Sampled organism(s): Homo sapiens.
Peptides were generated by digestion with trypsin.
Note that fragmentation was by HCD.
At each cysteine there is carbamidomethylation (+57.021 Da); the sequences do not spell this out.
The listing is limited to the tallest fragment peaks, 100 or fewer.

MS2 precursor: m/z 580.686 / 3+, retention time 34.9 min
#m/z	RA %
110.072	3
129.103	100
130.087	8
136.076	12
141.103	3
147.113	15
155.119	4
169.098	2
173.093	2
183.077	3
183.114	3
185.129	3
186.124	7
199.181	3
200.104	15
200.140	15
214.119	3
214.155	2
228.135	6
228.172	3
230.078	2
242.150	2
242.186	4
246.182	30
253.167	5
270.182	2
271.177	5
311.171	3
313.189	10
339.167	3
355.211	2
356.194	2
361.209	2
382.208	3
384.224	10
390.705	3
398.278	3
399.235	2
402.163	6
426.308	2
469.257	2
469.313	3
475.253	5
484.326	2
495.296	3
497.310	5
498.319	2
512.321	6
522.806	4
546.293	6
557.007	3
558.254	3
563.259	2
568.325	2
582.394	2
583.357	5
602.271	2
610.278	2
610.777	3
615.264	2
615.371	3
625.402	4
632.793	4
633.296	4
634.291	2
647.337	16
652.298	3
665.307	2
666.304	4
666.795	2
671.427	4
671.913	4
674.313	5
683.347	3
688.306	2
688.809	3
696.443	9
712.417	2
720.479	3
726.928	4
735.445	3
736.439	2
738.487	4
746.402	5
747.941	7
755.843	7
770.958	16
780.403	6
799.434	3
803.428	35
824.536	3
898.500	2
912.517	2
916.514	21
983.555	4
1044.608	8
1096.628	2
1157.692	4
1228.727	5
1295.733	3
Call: AKAQIALKLGVTANDVK, 99%
Modifications: none
Calculated mass: 1739.0305 Da
Intensity explained: 71%
Source protein: Malate dehydrogenase, cytoplasmic (MDH1, P40925)
Protein positions: 163-179
Stretches of unproven order: none
Peaks accounted for: 129.103 is y1-H2O | 803.428 is y8 | 246.182 is y2 | 916.514 is y9 | 770.958 is y15(2+) | 647.337 is y6 | 147.113 is y1 | 200.140 is b2 | 200.104 is AQ internal | 313.189 is AQI internal | 384.224 is AQIA internal | 696.443 is b7 | 130.087 is y1-NH3 | 1044.608 is y10 | 747.941 is b15(2+) | 546.293 is y5 | 402.163 is TAND internal | 512.321 is b5 | 746.402 is y7 | 271.177 is b3 | 583.357 is b6 | 253.167 is b3-H2O | 1228.727 is y12 | 475.253 is y4 | 522.806 is y10(2+) | 242.186 is LK internal | 1157.692 is y11 | 726.928 is y14-NH3(2+) | 183.114 is b2-NH3 | 735.445 is y14(2+) | 824.536 is b8 | 185.129 is IA internal | 469.313 is b9(2+) | 557.007 is y16(3+) | 382.208 is b4-NH3 | 495.296 is b5-NH3 | 228.172 is y2-H2O | 398.278 is KLGV internal | 361.209 is y3 | 484.326 is a5 | 399.235 is b4 | 426.308 is IALK internal | 898.500 is y9-H2O | 242.150 is QI internal | 214.155 is QI-CO internal | 173.093 is TA internal | 230.078 is ND internal | 270.182 is LGV internal